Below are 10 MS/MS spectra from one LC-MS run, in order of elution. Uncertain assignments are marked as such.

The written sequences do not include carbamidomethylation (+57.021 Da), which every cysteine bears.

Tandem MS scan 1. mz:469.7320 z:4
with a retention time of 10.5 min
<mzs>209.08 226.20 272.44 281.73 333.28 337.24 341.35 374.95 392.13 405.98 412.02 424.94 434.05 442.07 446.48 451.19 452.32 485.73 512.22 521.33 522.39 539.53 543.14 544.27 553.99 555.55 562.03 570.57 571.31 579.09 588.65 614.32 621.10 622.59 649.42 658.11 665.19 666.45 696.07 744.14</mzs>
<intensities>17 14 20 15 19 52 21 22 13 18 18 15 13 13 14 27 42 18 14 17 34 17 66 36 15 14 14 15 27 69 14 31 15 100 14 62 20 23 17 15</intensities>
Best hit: AHQPQASDANREPVAER (confident)
Modified residues: none
Elemental formula: C76H122N28O28
Explained intensity: 40%
Interpreted peaks:
- y5, 571.31
- y8²⁺ +NRE, 485.73
- y9²⁺ +A, 521.33
- y10²⁺ +D, 579.09
- y11²⁺ +S, 622.59
- y12²⁺ +A, 658.11
- b2 +AH, 209.08
- b3 +Q, 337.24
- b4 +P, 434.05
- b5²⁺ +Q, 281.73
- b11²⁺, 588.65

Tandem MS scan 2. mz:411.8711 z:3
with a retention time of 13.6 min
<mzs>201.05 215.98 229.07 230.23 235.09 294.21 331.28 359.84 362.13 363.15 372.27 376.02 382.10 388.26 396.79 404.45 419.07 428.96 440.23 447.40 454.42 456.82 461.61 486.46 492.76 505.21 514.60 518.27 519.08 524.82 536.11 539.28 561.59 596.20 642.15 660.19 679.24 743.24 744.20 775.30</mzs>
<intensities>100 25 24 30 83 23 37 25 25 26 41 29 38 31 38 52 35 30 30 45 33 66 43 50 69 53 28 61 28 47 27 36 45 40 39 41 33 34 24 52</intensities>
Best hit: (-17.03)-QISFNGSEGRR (fairly confident)
Modified residues: cyclisation to pyroglutamate on the N-terminus
Elemental formula: C51H80N18O18
Explained intensity: 19%
Interpreted peaks:
- y3 +GRR, 388.26
- y7, 775.30
- y8²⁺ +F, 461.61
- y9²⁺ +S, 505.21
- y10²⁺ +I, 561.59
- b4²⁺, 230.23
- b3-H2O or y5-NH3²⁺, 294.21
- y2 or y6²⁺, 331.28

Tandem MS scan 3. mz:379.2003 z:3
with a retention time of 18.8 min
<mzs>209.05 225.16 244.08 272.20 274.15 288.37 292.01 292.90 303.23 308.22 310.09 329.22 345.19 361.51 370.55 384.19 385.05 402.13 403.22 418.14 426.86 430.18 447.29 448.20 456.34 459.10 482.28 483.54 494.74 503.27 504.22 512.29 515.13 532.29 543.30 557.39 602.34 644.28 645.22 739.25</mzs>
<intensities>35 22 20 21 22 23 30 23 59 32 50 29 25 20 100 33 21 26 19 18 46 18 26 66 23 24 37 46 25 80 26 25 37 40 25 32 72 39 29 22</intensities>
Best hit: AFNNSSILNR (confident)
Modified residues: none
Elemental formula: C48H78N16O16
Explained intensity: 19%
Interpreted peaks:
- y4, 515.13
- y5 +S, 602.34
- y6²⁺ +S, 345.19
- y8²⁺ +NN, 459.10
- b4, 447.29
- y3-H2O, 384.19
- b4-NH3, 430.18
- y3 or y7²⁺, 402.13

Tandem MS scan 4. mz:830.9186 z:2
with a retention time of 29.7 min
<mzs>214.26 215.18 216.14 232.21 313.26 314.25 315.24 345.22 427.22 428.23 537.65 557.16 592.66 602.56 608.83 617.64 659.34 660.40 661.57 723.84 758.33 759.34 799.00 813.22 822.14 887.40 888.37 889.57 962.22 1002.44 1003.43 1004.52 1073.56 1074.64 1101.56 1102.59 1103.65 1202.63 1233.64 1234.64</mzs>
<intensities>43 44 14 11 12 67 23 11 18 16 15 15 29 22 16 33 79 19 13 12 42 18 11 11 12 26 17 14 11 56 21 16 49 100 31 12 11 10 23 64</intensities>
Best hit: SSVAVLTQESFAEHR (tentative) or DVVICPDASLEDAKK isolated at M+1 (doubtful)
More than one peptide fits the precursor and some of the fragments.
Interpreted peaks (top candidate):
- y5, 659.34
- b4, 345.22
- b6 +VL, 557.16
- b10, 1002.44
- b12-H2O, 1202.63
- p-H2O²⁺, 822.14
- y5 M+1, 660.40

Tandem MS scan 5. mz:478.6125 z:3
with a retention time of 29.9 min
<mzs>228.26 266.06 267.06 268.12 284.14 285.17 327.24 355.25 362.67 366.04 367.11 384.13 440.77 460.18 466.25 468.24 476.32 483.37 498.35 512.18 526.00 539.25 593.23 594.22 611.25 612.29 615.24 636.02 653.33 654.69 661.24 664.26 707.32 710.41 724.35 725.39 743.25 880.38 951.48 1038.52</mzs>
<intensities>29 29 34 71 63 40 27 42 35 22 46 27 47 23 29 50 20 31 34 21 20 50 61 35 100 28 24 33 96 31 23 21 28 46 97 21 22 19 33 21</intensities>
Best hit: NLVVKRLGYDTR (fairly confident)
Modified residues: none
Elemental formula: C63H108N20O18
Explained intensity: 28%
Interpreted peaks:
- y5, 611.25
- y6 +L, 724.35
- y6²⁺, 362.67
- y7 +R, 880.38
- b2 +NL, 228.26
- b3 +V, 327.24
- b6 +VKR, 710.41
- y6-NH3, 707.32
- y5 M+1, 612.29
- y6 M+1, 725.39

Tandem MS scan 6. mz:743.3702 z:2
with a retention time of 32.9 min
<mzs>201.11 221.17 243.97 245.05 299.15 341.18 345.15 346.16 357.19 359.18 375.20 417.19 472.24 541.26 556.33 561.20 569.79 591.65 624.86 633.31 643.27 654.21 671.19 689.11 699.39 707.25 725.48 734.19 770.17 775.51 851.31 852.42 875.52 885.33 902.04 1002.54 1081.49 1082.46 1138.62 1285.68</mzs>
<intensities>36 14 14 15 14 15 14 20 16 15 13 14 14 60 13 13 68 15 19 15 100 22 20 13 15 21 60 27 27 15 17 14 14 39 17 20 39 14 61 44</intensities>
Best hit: SLFGPVDHEELSR (confident)
Modified residues: none
Elemental formula: C65H100N18O22
Explained intensity: 58%
Interpreted peaks:
- y3 +LSR, 375.20
- y5 +EE, 633.31
- y6 +H, 770.17
- y7 +D, 885.33
- y9 +PV, 1081.49
- y9²⁺, 541.26
- y10 +G, 1138.62
- y10²⁺, 569.79
- y11 +F, 1285.68
- y11²⁺, 643.27
- b2 +SL, 201.11
- b10²⁺, 556.33
- y2-NH3, 245.05
- y3-H2O, 357.19
- p-H2O²⁺, 734.19
- y9 M+1, 1082.46

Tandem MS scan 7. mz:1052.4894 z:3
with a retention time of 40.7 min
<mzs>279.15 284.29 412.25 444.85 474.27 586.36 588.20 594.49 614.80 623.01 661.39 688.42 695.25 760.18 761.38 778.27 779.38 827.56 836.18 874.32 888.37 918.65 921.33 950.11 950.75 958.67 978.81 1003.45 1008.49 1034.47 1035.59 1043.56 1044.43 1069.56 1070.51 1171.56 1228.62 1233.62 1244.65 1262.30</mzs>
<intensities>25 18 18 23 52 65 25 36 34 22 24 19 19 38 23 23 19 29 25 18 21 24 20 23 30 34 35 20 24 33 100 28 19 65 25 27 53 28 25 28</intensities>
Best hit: LFPEFDDSDYDEVPEEGPGAPARVM(+15.99)TKK (tentative)
Interpreted peaks:
- y6, 778.27
- y8²⁺ +PA, 474.27
- y11 +PGA, 1171.56
- y11²⁺, 586.36
- y12 +G, 1228.62
- y12²⁺, 614.80

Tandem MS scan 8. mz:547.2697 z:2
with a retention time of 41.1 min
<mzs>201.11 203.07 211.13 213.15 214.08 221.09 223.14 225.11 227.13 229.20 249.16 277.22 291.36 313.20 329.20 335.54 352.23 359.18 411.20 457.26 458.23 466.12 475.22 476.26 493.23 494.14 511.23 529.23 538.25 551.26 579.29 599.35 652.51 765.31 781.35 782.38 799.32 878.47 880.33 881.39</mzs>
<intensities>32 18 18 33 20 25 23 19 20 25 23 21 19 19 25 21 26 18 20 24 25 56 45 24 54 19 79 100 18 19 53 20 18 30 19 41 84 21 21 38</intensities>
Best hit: VTAGEGM(+15.99)GSLR (fairly confident)
Modified residues: oxidation on M7
Elemental formula: C43H76N14O17S
Explained intensity: 15%
Interpreted peaks:
- y5, 579.29
- y7 +EG, 765.31
- b2 +VT, 201.11
- b4 +AG, 329.20
- b5 +E, 458.23
- p-H2O²⁺, 538.25

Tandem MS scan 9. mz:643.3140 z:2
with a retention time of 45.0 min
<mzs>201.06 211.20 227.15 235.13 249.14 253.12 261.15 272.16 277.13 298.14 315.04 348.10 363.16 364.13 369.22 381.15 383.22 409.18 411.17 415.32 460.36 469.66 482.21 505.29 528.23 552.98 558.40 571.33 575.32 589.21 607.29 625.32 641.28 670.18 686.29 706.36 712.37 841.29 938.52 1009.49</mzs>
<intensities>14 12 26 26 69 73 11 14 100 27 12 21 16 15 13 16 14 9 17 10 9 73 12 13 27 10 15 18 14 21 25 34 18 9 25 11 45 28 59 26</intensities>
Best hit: (+42.01)-M(+15.99)SADAAAGAPLPR (fairly confident)
Modified residues: acetylation on the N-terminus and oxidation on M1
Elemental formula: C53H88N16O19S
Explained intensity: 38%
Interpreted peaks:
- y2 +PR, 272.16
- y4 +PL, 482.21
- y10, 938.52
- y10²⁺, 469.66
- y11 +A, 1009.49
- y11²⁺, 505.29
- b2 +(+42.01)-M(+15.99)S, 277.13
- b3 +A, 348.10
- a2, 249.14

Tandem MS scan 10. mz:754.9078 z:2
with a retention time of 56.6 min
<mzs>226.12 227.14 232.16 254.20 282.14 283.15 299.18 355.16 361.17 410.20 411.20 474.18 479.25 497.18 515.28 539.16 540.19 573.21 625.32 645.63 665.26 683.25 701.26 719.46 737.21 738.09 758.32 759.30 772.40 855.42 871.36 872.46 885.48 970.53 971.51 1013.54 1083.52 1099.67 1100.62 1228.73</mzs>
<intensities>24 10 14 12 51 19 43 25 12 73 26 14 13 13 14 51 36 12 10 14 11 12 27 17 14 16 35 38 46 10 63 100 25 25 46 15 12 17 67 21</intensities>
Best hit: KPALGNHHDPAVPR (fairly confident)
Modified residues: none
Elemental formula: C66H105N23O18
Explained intensity: 24%
Interpreted peaks:
- y5, 539.16
- y10, 1099.67
- b2 +KP, 226.12
- b4 +AL, 410.20
- b8, 855.42
- b9 +D, 970.53
- y2-H2O, 254.20
- b7-NH3, 701.26
- b4 M+1, 411.20

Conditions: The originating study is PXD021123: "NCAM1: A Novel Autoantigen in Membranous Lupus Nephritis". Origin (species): Homo sapiens. Digestion was done with trypsin. MS instrument: Orbitrap Fusion Lumos. Fragment m/z values are accurate only to about 0.5.